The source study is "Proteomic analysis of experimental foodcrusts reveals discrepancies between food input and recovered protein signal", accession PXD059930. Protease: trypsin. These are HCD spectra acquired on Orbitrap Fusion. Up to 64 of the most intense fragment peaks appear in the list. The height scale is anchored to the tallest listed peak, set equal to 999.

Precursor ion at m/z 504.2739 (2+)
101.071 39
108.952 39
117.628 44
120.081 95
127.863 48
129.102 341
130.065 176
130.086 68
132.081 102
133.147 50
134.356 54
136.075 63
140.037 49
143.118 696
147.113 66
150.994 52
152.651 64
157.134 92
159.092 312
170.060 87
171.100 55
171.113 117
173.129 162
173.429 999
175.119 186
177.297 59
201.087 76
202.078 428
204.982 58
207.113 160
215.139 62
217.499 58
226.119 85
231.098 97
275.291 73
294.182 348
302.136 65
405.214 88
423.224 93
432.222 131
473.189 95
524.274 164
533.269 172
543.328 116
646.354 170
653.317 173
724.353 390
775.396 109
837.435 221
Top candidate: GIIAETEFK [weak, 50%] or GLIAETEFK [weak, 50%]
Mass alone cannot separate the I and L versions.
Observed mass: 1006.533 Da
Peak labels (best match): 120.081 imm. F | 129.102 y1-H2O | 130.086 y1-NH3 | 143.118 a2 | 147.113 y1 | 171.113 b2 | 294.182 y2 | 302.136 int(AET) | 405.214 y3-H2O | 423.224 y3 | 524.274 y4 | 653.317 y5 | 724.353 y6 | 837.435 y7